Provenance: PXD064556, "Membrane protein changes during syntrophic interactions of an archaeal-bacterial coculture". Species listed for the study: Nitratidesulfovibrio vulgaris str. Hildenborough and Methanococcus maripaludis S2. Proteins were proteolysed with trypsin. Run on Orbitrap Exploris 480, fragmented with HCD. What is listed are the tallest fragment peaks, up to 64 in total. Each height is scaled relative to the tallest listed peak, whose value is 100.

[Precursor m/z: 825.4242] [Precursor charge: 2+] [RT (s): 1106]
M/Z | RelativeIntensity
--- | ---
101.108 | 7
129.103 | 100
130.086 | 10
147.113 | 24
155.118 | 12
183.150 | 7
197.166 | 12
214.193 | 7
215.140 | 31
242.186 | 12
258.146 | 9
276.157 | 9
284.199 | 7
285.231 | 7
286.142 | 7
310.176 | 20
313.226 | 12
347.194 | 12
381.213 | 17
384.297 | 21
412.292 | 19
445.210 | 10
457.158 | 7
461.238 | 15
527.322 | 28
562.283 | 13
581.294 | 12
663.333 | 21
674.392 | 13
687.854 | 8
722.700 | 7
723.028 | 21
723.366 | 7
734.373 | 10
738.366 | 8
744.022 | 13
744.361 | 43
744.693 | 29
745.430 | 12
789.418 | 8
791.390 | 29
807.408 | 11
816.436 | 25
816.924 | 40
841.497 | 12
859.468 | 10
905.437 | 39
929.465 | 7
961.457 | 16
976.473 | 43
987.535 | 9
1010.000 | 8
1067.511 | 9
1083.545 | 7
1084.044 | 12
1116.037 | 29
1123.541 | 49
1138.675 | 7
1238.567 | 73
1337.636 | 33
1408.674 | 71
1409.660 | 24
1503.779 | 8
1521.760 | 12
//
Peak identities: 147.113 (y1 +K) | 276.157 (y2 +E) | 347.194 (y3 +A) | 461.238 (y4 +N) | 562.283 (y5 +T) | 663.333 (y6 +T) | 734.373 (y7 +A) | 791.390 (y8 +G) | 905.437 (y9 +N) | 976.473 (y10 +A) | 1123.541 (y11 +F) | 1238.567 (y12 +D) | 1337.636 (y13 +V) | 1408.674 (y14 +A) | 1521.760 (y15 +I) | 242.186 (b2 +KI) | 313.226 (b3 +A) | 412.292 (b4 +V) | 527.322 (b5 +D) | 674.392 (b6 +F) | 745.430 (b7 +A) | 859.468 (b8 +N) | 987.535 (b10 +GA) | 687.854 (b14 2+) | 129.103 (y1-H2O) | 130.086 (y1-NH3) | 258.146 (y2-H2O) | 101.108 (a1) | 214.193 (a2) | 285.231 (a3) | 384.297 (a4) | 816.924 (parent-NH3 2+) | 284.199 (internal-IAV) | 286.142 (internal-AVD)
Call: KIAVDFANGATTNAEK, 90%
Mods: none
Mass error: -5.0 ppm
Matched intensity: 64%
Bond coverage: 15 of 15
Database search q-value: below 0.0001
Taxon: Methanococcus maripaludis
Neutral mass: 1648.834 Da